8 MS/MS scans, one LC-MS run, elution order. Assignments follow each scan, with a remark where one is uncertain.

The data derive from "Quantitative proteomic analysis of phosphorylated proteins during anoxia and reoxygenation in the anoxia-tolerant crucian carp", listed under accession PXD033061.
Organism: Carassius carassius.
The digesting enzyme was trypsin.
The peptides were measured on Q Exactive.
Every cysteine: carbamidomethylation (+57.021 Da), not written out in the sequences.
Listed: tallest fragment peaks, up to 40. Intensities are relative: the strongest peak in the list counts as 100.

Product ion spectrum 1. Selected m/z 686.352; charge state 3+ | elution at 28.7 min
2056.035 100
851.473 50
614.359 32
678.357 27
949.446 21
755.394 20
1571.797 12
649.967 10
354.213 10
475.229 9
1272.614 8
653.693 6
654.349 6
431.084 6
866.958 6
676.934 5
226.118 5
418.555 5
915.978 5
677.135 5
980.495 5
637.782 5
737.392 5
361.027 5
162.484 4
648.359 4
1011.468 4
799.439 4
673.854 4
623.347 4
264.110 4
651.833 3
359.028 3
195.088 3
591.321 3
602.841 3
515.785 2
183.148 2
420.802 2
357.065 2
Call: KVEEPATPQKPAS[+79.9663]PQLTR (confidence 0.90)
Formula: C86H146N25O31P
Assignments: y8-H3PO4 851.473, y5 614.359, y8 949.446, b7 755.394, y14 1571.797, internal-PQK 354.213, y8^2 475.229, parent-H3PO4^3 653.693, b6 654.349, internal-PQ 226.118, y17-H3PO4^2 915.978, b9 980.495, b7-H2O 737.392, internal-PATPQK 623.347, y11^2 651.833, y11-H3PO4^2 602.841

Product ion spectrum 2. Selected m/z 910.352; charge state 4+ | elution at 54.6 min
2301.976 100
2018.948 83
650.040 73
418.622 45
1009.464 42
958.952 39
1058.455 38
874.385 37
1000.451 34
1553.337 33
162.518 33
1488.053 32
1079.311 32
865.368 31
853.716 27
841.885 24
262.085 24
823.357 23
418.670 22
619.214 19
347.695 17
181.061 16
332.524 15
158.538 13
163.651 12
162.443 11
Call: NM[+15.9949]QGGDDDDDEEGETGLT[+79.9663]EEEKEEEEKEVEK (confidence 0.55)
Assignments: y19 2301.976, y17-H3PO4^2 1009.464, y16-H3PO4^2 958.952, y17^2 1058.455, b10 1079.311, b2 262.085, b6 619.214

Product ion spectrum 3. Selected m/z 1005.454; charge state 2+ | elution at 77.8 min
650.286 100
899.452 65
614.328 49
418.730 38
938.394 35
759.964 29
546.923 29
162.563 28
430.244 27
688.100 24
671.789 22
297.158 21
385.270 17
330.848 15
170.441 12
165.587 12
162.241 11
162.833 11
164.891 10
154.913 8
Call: INSVSSQLS[+79.9663]DGPMPSPSAR (confidence 0.30) or INS[+79.9663]VSSQLSDGPMPSPSAR (confidence 0.10) or INSVSS[+79.9663]QLSDGPMPSPSAR (confidence 0.10) or INSVS[+79.9663]SQLSDGPMPSPSAR (confidence 0.05)
Assignments (top candidate): y9 899.452, y6 614.328, y4 430.244, b3-H2O 297.158

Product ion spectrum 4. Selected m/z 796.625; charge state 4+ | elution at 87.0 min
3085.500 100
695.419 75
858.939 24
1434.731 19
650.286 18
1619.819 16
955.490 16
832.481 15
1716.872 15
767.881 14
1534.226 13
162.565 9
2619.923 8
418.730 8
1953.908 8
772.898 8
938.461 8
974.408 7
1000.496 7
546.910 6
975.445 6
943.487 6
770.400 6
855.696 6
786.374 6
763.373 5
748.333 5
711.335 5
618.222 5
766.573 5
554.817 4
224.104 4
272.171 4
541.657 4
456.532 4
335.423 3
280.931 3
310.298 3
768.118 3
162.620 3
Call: KINDLEGGQMDVS[+79.9663]PGQTADESVHPVNIPR (confidence 0.90)
Formula: C130H212N39O50PS
Assignments: y6 695.419, y16^2 858.939, y13 1434.731, y15 1619.819, b9 955.490, y7 832.481, y16 1716.872, y14-H2O^2 772.898, b9-NH3 938.461, y19-H3PO4^2 1000.496, b7 770.400, y2 272.171

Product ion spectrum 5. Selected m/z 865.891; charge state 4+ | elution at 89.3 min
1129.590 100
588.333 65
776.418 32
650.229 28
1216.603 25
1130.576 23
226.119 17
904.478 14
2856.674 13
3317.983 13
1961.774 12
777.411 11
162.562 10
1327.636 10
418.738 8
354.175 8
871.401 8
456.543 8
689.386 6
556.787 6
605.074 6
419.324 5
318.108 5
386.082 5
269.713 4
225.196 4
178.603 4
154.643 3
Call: GTPVQHS[+79.9663]PVDGECLEGEMIQSPQQSTPSSGLK (confidence 0.40) or GT[+79.9663]PVQHSPVDGECLEGEMIQSPQQSTPSSGLK (confidence 0.15)
Assignments (top candidate): y11 1129.590, y6 588.333, y8 776.418, internal-PQ 226.119, y9 904.478, y7 689.386, y11-NH3^2 556.787

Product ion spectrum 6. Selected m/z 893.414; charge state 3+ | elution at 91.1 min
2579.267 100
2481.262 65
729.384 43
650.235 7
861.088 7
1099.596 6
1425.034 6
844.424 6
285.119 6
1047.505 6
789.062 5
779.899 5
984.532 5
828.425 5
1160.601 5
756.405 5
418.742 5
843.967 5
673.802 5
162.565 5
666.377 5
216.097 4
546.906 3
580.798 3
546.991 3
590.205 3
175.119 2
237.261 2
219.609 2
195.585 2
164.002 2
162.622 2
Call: SQS[+79.9663]TEVS[+79.9663]IKGLEVSTKDPSLQER (confidence 0.70) or SQS[+79.9663]T[+79.9663]EVSIKGLEVSTKDPSLQER (confidence 0.05) or S[+79.9663]QSTEVS[+79.9663]IKGLEVSTKDPSLQER (confidence 0.05)
Assignments (top candidate): y6 729.384, y20-H3PO4^2 1099.596, y7 844.424, b3-H3PO4 285.119, y14^2 779.899, y18-H3PO4^2 984.532, y10 1160.601, y15^2 843.967, b2 216.097, y10^2 580.798, y1 175.119

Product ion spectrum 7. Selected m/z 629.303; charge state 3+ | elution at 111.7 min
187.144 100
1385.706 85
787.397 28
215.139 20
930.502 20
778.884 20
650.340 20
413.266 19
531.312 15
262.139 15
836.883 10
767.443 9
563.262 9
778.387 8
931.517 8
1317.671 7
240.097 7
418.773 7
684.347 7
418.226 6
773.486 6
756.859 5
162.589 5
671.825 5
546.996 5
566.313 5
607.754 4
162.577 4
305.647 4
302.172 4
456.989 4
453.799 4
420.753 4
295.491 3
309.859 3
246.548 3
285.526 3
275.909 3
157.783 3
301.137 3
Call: TLSTS[+79.9663]GESLYHVLGVDK (confidence 0.35) or TLST[+79.9663]SGESLYHVLGVDK (confidence 0.35) or TLSTSGES[+79.9663]LYHVLGVDK (confidence 0.25) or TLS[+79.9663]TSGESLYHVLGVDK (confidence 0.05)
Assignments (top candidate): a2 187.144, y13-H3PO4 1385.706, y15-H3PO4^2 787.397, b2 215.139, y8 930.502, y12-NH3^2 650.340, y5 531.312, y2 262.139, y7 767.443, y4 418.226, b3 302.172

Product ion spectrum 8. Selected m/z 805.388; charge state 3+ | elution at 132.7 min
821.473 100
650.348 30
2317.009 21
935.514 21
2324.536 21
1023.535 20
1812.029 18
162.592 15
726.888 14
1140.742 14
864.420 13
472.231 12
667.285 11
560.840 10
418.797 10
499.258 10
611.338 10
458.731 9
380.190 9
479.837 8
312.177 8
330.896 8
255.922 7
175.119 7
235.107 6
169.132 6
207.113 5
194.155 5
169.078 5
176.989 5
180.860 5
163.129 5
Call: ELHLGMGGS[+79.9663]PVSFSNPILWHR (confidence 0.90)
Formula: C106H161N30O31PS
Assignments: y6 821.473, y7 935.514, y12^2 726.888, y4 611.338, b3 380.190, y2 312.177, y1 175.119, internal-SF 235.107, internal-SF-CO 207.113